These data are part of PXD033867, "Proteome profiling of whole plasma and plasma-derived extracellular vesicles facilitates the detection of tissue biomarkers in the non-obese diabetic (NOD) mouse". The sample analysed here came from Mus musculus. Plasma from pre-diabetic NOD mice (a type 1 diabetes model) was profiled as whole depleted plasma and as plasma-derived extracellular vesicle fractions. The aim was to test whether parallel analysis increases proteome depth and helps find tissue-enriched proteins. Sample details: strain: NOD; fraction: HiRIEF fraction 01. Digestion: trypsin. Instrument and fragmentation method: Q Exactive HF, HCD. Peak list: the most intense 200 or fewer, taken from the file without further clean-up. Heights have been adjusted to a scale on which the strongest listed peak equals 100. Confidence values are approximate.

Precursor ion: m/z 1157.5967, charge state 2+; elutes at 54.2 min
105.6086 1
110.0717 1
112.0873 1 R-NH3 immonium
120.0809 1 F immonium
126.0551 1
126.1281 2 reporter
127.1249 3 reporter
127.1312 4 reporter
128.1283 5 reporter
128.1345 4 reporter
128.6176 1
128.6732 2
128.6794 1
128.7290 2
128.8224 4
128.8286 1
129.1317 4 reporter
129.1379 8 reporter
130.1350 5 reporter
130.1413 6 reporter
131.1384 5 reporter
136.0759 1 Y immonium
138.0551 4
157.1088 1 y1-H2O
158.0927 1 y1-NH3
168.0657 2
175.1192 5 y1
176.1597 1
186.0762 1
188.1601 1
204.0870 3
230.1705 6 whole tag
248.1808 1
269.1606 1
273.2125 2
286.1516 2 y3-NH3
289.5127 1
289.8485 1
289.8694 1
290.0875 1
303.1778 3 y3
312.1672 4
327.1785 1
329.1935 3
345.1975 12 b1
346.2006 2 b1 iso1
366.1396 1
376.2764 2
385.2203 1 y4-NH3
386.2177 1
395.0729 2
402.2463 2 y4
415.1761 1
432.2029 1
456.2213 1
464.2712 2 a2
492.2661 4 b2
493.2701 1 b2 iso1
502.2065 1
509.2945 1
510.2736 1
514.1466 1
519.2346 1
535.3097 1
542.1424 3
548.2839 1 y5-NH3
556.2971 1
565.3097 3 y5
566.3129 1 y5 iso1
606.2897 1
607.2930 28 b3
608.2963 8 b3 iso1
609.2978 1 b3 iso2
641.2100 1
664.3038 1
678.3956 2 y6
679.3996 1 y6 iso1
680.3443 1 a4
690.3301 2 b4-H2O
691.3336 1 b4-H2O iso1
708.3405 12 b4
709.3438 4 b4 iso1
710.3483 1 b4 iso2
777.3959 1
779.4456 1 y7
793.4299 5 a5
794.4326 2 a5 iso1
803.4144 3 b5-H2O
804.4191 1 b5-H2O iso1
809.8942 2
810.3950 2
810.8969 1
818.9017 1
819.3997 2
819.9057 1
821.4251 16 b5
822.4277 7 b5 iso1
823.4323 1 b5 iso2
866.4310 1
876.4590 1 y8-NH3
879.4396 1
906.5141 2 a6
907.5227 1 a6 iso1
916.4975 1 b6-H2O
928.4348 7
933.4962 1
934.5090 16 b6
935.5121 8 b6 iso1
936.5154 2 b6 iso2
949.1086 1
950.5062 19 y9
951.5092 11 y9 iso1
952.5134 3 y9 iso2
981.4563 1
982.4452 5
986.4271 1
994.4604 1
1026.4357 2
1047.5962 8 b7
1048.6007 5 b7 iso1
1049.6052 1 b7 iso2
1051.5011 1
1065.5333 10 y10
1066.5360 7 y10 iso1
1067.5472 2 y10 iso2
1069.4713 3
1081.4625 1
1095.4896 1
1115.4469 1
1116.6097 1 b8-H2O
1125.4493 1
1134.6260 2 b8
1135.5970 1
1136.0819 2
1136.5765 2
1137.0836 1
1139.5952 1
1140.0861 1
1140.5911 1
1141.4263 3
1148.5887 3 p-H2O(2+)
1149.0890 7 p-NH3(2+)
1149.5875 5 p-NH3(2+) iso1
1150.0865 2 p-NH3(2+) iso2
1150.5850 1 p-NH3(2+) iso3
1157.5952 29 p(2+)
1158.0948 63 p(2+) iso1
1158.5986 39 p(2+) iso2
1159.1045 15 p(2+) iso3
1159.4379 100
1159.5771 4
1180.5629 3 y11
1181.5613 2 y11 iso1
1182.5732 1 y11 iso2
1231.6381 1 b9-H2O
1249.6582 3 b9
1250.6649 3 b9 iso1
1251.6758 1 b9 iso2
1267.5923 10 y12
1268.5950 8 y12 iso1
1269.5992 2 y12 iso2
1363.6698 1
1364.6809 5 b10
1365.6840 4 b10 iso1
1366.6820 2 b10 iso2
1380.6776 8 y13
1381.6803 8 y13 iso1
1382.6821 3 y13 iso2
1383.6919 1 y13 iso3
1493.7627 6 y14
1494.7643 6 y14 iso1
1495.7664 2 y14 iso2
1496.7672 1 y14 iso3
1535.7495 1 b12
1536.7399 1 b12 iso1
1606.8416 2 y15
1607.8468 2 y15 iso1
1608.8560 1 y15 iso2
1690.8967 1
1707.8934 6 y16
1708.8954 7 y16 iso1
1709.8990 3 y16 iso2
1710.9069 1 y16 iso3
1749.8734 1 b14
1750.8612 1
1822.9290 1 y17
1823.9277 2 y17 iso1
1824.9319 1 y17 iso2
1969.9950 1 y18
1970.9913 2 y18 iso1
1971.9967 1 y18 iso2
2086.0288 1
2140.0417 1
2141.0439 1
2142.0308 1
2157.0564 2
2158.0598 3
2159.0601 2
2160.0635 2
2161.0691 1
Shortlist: {"(+229.16)-DFDTLLLSDDGNTLYVGAR": "99%"}
Modified residues: a TMT 6/10/11-plex tag on the N-terminus | Molecular formula: C99[13C]4H161N24[15N]O35 | Theoretical neutral mass: 2313.1691 Da | Precursor mass error: +4.2 ppm | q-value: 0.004 | Protein match: Semaphorin-4A (Sema4a, Q62178) | Organism: Mus musculus | Precursor neutral mass: 2313.179 Da | Order taken from the database: G11-N12, G17-A18